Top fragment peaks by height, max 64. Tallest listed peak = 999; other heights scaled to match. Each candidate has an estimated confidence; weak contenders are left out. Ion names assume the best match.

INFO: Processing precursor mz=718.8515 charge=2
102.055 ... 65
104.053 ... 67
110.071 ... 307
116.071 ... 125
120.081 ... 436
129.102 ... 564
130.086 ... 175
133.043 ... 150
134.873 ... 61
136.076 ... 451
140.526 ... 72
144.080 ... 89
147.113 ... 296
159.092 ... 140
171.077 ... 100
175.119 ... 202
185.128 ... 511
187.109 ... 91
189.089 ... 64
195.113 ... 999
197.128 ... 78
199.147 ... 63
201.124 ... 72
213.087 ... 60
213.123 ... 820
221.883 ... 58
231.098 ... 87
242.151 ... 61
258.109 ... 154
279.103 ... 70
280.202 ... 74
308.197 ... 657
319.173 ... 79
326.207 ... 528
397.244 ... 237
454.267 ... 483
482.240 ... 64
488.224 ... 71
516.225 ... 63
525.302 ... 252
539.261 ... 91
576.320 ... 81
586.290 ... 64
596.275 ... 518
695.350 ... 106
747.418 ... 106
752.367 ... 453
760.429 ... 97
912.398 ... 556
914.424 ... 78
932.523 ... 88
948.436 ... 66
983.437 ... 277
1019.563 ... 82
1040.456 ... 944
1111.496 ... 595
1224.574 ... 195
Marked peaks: {"195.11": "b(2)-H2O", "1040.46": "y(11)", "213.12": "b(2)", "308.20": "b(3)-H2O", "1111.50": "y(12)", "912.40": "y(9)", "326.21": "b(3)", "596.28": "y(6)", "185.13": "a(2)", "454.27": "b(5)", "752.37": "y(8)", "136.08": "imm(Y)", "983.44": "y(10)", "525.30": "b(6)", "397.24": "b(4)", "175.12": "y(1)", "1224.57": "y(13)", "133.04": "imm(C(cam))", "695.35": "y(7)", "539.26": "y(5)", "319.17": "y(3)", "201.12": "int(SL)", "482.24": "y(4)", "242.15": "int(LAG)"}
Interpretation: (+26.02)-VSLAGAC(+57.02)GVGGYGSR
Match probability: 90%
Alternative assignments: none found
Theoretical neutral mass: 1435.6878 Da
Mass error: +0.5 ppm
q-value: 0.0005
Protein match: Keratin, type II cytoskeletal 5 (KRT5, P13647)
Position in protein: 49-63
Taxon: Homo sapiens
Observed mass: 1435.688 Da
Residues the ladder does not order: V1-S2, G13-S14

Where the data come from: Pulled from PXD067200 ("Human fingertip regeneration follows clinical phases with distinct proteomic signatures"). The sample analysed here came from Homo sapiens. Recorded for this sample: material: wound fluid; clinical group: fingertip amputation wound; treatment: silicone finger cap. Enzyme used for proteolysis: trypsin. Tandem mass spectra were obtained on Q Exactive HF.